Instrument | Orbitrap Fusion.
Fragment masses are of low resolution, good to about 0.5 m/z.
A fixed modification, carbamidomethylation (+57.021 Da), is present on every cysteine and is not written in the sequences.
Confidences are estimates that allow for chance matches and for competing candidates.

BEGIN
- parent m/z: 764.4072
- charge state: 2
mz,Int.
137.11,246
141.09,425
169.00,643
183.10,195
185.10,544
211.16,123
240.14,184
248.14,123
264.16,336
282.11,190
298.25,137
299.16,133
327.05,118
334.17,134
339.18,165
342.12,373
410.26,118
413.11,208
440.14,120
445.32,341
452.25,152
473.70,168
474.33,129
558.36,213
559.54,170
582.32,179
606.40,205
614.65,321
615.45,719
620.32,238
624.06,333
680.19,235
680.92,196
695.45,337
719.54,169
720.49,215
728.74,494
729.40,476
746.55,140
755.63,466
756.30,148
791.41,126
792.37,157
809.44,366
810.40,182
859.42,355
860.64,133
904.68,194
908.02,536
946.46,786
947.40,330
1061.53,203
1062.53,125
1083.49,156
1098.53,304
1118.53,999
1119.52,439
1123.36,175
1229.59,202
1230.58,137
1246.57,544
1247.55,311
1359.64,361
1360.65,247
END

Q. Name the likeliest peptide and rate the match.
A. APLQGDHNHLFIR(+10) [secure]

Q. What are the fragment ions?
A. y1 (185.10); y2 (298.25); y3 (445.32); y4 (558.36); y5 (695.45); y6 (809.44); y7 (946.46); y7++ (473.70); y8 (1061.53); y9 (1118.53); y10 (1246.57); y10++ (624.06); y11 (1359.64); y12++ (728.74); b2 (169.00); b3 (282.11); b4 (410.26); b6 (582.32); b10 (1083.49); b11 (1230.58); y6-H2O (791.41); y6-NH3 (792.37); y10-NH3 (1229.59); b3-H2O (264.16); a2 (141.09); prec-H2O++ (755.63); y6 isotope (810.40); y7 isotope (947.40); y8 isotope (1062.53); y9 isotope (1119.52); y10 isotope (1247.55); y11 isotope (1360.65)